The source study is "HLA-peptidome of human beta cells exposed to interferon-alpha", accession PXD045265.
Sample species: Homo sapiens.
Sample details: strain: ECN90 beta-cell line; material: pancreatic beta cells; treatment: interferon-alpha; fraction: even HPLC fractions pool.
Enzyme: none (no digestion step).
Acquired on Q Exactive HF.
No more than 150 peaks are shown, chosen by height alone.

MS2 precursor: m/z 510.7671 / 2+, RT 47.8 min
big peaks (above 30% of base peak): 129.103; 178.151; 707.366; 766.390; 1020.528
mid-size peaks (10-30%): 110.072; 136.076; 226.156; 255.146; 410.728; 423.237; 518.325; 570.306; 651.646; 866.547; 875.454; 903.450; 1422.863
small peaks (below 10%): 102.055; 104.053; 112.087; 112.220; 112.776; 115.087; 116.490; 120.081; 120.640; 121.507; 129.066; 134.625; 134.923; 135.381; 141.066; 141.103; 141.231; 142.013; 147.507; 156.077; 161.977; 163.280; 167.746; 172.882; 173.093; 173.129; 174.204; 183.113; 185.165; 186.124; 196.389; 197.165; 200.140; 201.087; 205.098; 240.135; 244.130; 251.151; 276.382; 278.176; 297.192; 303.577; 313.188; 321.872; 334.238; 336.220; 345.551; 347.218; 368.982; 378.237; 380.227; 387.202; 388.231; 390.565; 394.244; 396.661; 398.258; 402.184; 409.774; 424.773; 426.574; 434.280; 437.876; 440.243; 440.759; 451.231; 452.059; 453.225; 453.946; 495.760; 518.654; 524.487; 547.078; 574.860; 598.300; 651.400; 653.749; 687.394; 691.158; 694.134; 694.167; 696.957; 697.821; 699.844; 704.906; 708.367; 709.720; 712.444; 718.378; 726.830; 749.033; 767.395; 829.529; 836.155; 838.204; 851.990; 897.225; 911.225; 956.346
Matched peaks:
| m/z | ion |
|---|---|
| 255.146 | y2 +HV |
| 423.237 | y4 +PA |
| 570.306 | y5 +F |
| 707.366 | y6 +H |
| 410.728 | y7(2+) +L |
| 201.087 | b2 +AE |
| 451.231 | b4 +LH |
| 598.300 | b5 +F |
| 766.390 | b7 +PA |
| 903.450 | b8 +H |
| 173.093 | a2 |
| 875.454 | a8 |
| 1020.528 | precursor |
| 453.225 | HFPA internal |
| 102.055 | imm(E) |
| 110.072 | imm(H) |
| 120.081 | imm(F) |
| 708.367 | y6 M+1 |
| 767.395 | b7 M+1 |
Suggested sequence: AELHFPAHV, very strong
Formula: C48H69N13O12
Calculated monoisotopic mass: 1019.5189 Da
Error: +0.8 ppm
Matched intensity: 33%
Cleavages seen: 6 of 8
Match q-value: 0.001
Taxon: Homo sapiens
Measured neutral mass: 1019.520 Da